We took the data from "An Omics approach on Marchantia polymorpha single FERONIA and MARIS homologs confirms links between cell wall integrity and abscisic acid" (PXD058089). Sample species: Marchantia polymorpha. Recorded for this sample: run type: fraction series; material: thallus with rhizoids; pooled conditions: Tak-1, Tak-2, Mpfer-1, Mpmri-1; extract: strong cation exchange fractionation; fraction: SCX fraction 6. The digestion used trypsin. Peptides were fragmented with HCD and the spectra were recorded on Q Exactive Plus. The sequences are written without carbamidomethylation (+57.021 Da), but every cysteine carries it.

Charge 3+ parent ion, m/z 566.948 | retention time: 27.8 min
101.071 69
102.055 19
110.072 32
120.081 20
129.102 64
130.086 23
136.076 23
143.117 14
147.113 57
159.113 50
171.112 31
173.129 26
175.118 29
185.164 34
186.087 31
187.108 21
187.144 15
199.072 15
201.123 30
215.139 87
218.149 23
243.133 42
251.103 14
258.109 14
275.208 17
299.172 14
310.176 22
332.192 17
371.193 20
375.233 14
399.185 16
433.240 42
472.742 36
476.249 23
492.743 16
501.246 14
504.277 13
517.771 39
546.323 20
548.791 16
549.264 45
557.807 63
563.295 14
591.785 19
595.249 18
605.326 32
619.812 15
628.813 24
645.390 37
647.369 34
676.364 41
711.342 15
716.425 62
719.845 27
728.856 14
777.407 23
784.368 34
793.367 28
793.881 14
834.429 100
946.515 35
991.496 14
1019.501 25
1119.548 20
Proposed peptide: LEEAHQESQTLTNAK
Reliability: firm
Not ruled out: n/a
Mods: none
Calculated monoisotopic mass: 1697.8220 Da
Cleavages seen: 11 of 14
From protein: t-SNARE coiled-coil homology domain-containing protein (AXG93_1160s1150, A0A176VLB9)
Position in protein: 192-206
Taxon: Marchantia polymorpha
Neutral mass: 1697.822 Da
Stretches of unproven order: E3-A4, E7-Q9
Peak labels: 147.113 (y1 +K) | 218.149 (y2 +A) | 332.192 (y3 +N) | 433.240 (y4 +T) | 546.323 (y5 +L) | 647.369 (y6 +T) | 991.496 (y9 +ESQ) | 1119.548 (y10 +Q) | 628.813 (y11++ +H) | 728.856 (y13++ +EA) | 793.367 (y14++ +E) | 243.133 (b2 +LE) | 129.102 (y1-H2O) | 130.086 (y1-NH3) | 201.123 (y2-NH3) | 619.812 (y11-H2O++) | 719.845 (y13-H2O++) | 784.368 (y14-H2O++) | 215.139 (a2) | 101.071 (immonium Q) | 102.055 (immonium E) | 110.072 (immonium H)